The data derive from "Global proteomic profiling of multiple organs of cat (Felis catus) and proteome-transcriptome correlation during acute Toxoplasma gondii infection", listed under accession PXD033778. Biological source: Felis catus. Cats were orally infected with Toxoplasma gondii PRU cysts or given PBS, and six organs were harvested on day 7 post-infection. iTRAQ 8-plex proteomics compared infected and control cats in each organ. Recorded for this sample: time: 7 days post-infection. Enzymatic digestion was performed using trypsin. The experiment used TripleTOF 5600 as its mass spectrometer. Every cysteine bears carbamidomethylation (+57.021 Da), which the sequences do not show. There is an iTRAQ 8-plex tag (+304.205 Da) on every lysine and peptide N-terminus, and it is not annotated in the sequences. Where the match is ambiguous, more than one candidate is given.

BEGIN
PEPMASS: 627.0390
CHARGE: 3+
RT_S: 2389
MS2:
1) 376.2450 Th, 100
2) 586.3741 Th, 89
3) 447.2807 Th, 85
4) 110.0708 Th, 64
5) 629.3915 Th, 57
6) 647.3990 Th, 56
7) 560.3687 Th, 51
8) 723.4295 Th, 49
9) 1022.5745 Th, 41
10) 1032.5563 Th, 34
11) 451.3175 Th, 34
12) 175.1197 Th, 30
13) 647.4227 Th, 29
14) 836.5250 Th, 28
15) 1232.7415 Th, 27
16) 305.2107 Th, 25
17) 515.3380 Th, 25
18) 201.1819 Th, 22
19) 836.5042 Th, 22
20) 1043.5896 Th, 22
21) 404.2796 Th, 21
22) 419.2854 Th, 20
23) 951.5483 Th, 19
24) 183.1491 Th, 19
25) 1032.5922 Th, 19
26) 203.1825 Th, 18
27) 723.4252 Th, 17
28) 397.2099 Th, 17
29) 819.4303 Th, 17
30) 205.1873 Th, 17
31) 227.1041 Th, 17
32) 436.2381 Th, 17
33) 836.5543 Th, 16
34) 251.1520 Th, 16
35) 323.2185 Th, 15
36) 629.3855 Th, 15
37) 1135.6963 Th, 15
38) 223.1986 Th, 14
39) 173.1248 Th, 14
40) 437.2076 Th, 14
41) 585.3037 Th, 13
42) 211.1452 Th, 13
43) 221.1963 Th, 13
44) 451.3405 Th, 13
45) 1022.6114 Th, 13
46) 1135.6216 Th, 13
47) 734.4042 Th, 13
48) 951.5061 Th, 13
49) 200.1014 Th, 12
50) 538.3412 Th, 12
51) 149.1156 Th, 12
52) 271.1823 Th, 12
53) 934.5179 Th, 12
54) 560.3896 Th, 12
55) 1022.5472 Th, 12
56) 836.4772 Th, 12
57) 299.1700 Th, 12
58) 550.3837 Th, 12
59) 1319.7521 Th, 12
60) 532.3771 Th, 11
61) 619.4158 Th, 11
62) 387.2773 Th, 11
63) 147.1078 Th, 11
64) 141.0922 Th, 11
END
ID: AALSPLADLHAQVLR, probability 0.99
Precursor mass error: -2.2 ppm
Bonds covered: 12 of 14
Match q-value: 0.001
Order not fixed by the main ion series: P5-L6, V13-L14
Peak labels: 110.0708 [imm H], 175.1197 [y1], 183.1491 [int. PL-CO], 200.1014 [int. AQ], 211.1452 [int. PL], 251.1520 [int. LH], 299.1700 [int. AQV], 305.2107 [intact tag], 376.2450 [b1], 387.2773 [y3], 397.2099 [int. PLAD], 419.2854 [a2], 447.2807 [b2], 515.3380 [y4], 532.3771 [a3], 560.3687 [b3], 586.3741 [y5], 629.3915 [b4-H2O], 647.3990 [b4], 723.4252 [y6], 836.5042 [y7], 934.5179 [y8-NH3], 951.5483 [y8], 1022.5745 [y9], 1043.5896 [b8], 1319.7521 [y12]